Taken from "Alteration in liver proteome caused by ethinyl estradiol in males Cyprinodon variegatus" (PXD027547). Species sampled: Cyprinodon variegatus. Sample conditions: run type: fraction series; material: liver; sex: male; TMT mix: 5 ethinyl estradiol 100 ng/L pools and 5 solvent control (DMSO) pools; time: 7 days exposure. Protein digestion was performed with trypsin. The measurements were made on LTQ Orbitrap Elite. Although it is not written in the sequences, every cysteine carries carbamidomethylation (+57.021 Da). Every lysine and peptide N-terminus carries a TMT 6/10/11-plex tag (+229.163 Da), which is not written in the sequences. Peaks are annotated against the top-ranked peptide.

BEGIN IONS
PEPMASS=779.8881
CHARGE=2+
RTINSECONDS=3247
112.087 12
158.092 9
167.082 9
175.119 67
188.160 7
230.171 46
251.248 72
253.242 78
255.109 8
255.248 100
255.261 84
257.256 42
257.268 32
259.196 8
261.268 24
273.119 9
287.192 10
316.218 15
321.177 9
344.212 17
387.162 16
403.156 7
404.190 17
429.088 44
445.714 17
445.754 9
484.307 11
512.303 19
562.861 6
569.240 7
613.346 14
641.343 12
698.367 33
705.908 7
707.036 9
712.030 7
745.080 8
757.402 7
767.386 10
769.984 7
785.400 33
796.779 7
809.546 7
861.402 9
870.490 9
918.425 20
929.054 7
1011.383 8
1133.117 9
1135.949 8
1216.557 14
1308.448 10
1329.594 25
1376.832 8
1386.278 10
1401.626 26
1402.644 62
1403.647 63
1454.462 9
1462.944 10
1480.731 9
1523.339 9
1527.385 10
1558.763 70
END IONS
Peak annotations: 1558.76 precursor; 175.12 y1; 230.17 tag ion; 785.40 b7; 698.37 b6; 918.43 y8; 512.30 b4; 344.21 b2; 404.19 y3; 387.16 y3-NH3; 316.22 a2; 613.35 a5; 112.09 imm(R-NH3); 641.34 b5; 484.31 a4; 767.39 b7-H2O; 287.19 b1; 158.09 y1-NH3; 861.40 y7; 273.12 y2-NH3; 259.20 a1; 757.40 a7
Matches:
#1 GGPAEGSLQENDR - 0.99
PTMs: only the fixed ones | Formula: C60[13C]4H104N19[15N]O25 | Share of listed intensity explained: 34% | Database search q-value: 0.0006 | Observed mass: 1557.762 Da